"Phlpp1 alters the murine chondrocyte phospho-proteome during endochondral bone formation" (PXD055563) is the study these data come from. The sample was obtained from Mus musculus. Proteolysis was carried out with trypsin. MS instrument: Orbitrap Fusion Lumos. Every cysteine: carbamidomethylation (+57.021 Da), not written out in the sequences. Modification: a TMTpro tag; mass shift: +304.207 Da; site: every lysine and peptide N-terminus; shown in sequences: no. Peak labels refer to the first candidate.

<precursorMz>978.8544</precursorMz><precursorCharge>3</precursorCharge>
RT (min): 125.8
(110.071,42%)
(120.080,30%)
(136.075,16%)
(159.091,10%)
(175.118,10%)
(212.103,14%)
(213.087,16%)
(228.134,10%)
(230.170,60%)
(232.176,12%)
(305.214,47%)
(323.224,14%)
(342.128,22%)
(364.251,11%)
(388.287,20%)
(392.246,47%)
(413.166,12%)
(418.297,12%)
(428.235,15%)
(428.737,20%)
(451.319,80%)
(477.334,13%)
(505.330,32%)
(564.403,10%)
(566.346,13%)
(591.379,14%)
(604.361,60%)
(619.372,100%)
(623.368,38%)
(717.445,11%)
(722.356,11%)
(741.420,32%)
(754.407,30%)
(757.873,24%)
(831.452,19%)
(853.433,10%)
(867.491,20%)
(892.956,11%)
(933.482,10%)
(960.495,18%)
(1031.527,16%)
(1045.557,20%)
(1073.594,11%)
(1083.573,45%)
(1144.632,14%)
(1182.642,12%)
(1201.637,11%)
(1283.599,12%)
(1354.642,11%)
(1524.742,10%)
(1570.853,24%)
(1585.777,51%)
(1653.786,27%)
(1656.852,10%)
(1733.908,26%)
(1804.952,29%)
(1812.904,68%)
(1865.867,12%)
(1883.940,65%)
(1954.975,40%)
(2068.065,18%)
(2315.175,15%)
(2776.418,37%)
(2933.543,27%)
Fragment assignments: none
Candidate: unidentified
Observed mass: 2933.541 Da